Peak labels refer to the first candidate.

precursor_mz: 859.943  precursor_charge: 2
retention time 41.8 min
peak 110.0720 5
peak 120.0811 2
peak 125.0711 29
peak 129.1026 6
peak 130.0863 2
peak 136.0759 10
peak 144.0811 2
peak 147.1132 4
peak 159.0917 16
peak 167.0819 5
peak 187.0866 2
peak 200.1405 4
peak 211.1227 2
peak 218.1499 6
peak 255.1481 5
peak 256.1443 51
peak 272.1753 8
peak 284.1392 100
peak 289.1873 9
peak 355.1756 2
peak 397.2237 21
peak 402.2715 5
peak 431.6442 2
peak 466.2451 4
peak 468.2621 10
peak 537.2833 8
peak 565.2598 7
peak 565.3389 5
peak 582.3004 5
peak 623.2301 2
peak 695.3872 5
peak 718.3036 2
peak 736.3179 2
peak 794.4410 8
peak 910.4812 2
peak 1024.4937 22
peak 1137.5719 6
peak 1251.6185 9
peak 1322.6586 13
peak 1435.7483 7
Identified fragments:
y1-H2O	129.1026
y1-NH3	130.0863
immonium Y	136.0759
y1	147.1132
immonium W	159.0917
y2-H2O	200.1405
y2	218.1499
a2	256.1443
b2	284.1392
y3	289.1873
b3	397.2237
y4	402.2715
b4	468.2621
y5	565.3389
b5	582.3004
b6	695.3872
y7	794.4410
y9	1024.4937
y10	1137.5719
y11	1251.6185
y12	1322.6586
y13	1435.7483
Shortlist:
1. PWIANIDDTQYLAAK (0.99)
Modified residues: none
Theoretical neutral mass: 1717.8675 Da
Cleavages seen: 11 of 14
Protein's organism: Homo sapiens

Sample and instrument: The biological material was derived from Homo sapiens. Fragmentation by HCD.